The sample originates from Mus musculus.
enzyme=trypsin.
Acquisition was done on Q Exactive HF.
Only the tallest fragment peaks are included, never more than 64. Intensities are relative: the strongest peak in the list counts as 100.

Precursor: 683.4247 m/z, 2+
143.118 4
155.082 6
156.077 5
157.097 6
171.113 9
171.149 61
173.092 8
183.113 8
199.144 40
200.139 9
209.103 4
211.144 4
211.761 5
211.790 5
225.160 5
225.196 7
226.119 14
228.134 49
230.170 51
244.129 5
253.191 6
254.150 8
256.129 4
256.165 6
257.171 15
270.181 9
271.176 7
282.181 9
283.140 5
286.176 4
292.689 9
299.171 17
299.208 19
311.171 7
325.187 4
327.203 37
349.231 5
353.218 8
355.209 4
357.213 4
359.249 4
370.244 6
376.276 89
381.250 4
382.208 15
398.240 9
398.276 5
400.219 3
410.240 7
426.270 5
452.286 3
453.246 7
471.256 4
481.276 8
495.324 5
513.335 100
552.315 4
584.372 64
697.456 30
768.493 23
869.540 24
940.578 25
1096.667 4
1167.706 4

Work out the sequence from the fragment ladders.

Precursor record: m/z 683.4247 | charge 2+ | neutral mass 1364.835 Da.

y series | from C-terminus | start H2O + H+ (19.018):
y1 376.276: +357.258 = K(+229.16)
y2 513.335: +137.059 = H
y3 584.372: +71.037 = A
y4 697.456: +113.084 = L/I
y5 768.493: +71.037 = A
y6 869.540: +101.047 = T
y7 940.578: +71.038 = A
y(n) 1096.667: +156.089 = a gap (could be R, or G + V, in either order)
y(n) 1167.706: +71.039 = A
Between the last y ion and the whole peptide (MH+): 198.14 = perhaps V + V

b series, N-terminal end first, starting from the mass of a proton (1.007):
b2 199.144: +198.137 = perhaps V + V
b3 270.181: +71.037 = A
b4 327.203: +57.022 = G
b5 426.270: +99.067 = V

Together the steps give <198.137>AGVATALAHK[TMT6plex], with each open stretch written as its mass. Any L could be I.

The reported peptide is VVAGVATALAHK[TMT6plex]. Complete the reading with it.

198.137: VV, 198.137 by calculation
The whole peptide comes to 1364.834 Da, against 1364.835 measured.

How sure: 99%
Assignments: 513.335 y2, 376.276 y1, 584.372 y3, 171.149 a2, 230.170 whole tag, 228.134 internal VAG, 199.144 b2, 327.203 b4, 697.456 y4, 940.578 y7, 869.540 y6, 768.493 y5, 299.208 a4, 299.171 internal AGVA, 226.119 internal ATA-H2O, 171.113 internal VA, 270.181 b3, 173.092 internal AT, 256.165 internal ALA, 155.082 internal AT-H2O, 157.097 internal GV, 244.129 internal ATA, 398.276 a5, 426.270 b5, 495.324 y2-H2O, 1096.667 y9, 1167.706 y10, 143.118 internal VA-CO, 357.213 internal ATAL, 209.103 internal AH, 359.249 y1-NH3, 286.176 internal TAL